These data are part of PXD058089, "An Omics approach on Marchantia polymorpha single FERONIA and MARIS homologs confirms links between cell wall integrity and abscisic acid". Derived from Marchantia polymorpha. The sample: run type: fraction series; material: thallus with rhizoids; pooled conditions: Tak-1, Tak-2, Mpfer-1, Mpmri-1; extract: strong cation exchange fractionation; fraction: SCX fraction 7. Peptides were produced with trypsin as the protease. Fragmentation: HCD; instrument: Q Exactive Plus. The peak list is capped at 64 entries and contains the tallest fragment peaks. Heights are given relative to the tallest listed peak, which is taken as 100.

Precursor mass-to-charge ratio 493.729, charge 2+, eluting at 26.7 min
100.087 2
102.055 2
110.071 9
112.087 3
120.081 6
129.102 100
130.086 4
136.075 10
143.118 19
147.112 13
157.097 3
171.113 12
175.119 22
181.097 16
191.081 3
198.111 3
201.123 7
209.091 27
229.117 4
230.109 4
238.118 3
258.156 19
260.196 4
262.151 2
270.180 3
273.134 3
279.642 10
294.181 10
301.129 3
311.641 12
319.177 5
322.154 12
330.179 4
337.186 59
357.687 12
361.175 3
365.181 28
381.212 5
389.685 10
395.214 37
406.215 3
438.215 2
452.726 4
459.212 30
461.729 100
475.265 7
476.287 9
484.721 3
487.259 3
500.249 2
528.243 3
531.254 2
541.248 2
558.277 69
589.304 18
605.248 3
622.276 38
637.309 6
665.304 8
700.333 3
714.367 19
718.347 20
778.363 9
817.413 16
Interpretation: (-17.03)-QPGVYHM(+15.99)R (99%)
PTMs: cyclisation to pyroglutamate on the N-terminus and oxidation on M7
Elemental formula: C43H63N13O12S
Monoisotopic mass: 985.4440 Da
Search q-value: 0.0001
Protein's organism: Marchantia polymorpha
Measured neutral mass: 985.443 Da
Order not fixed by the main ion series: none
Assigned peaks: 175.119 y1; 322.154 y2; 459.212 y3; 622.276 y4; 311.641 y4^2; 361.175 y5^2; 778.363 y6; 389.685 y6^2; 438.215 y7^2; 209.091 b2; 365.181 b4; 528.243 b5; 665.304 b6; 258.156 y2-CH4SO; 395.214 y3-CH4SO; 558.277 y4-CH4SO; 605.248 y4-NH3; 279.642 y4-CH4SO^2; 714.367 y6-CH4SO; 357.687 y6-CH4SO^2; 406.215 y7-CH4SO^2; 191.081 b2-H2O; 181.097 a2; 238.118 a3; 337.186 a4; 500.249 a5; 637.309 a6; 461.729 p-CH4SO^2; 484.721 p-H2O^2; 110.071 Imm-H; 112.087 Imm-R-NH3; 136.075 Imm-Y
Apparently also in the isolation window: GIVENGGVSR, 2+, precursor 494.26. Ions: 171.113 b2; 262.151 y2; 270.180 b3; 475.265 y5; 589.304 y6; 718.347 y7; 817.413 y8